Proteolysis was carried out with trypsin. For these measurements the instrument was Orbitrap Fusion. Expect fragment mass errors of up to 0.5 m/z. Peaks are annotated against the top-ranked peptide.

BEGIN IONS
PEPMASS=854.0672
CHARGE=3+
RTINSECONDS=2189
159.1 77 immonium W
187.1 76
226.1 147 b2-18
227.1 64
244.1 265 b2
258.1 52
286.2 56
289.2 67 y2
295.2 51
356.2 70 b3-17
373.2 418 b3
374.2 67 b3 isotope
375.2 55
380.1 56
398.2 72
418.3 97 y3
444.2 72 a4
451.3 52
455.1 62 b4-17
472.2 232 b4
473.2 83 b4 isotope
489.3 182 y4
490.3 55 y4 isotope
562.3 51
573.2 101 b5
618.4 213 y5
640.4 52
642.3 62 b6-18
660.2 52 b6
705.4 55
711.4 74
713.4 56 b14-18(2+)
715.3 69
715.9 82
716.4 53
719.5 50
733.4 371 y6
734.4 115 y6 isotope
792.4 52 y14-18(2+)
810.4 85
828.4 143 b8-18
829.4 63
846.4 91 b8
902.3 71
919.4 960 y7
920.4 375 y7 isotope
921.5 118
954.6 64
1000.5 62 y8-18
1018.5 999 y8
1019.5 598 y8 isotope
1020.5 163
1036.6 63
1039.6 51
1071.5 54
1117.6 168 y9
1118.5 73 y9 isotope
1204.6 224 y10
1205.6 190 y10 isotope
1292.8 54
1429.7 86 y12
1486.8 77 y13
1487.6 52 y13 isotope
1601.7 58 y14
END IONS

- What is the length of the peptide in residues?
  23 amino acid residues.

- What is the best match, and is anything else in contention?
  1. DQEVTSSVIDGPQSVVWDEAENR (confidence 99%)

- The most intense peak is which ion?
  You are looking at y8 at m/z 1018.5, which corresponds to the last 8 residues (VWDEAENR), charge 1+.

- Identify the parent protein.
  Ornithine carbamoyltransferase (Nmar_0397, A9A594), residues 268 to 290.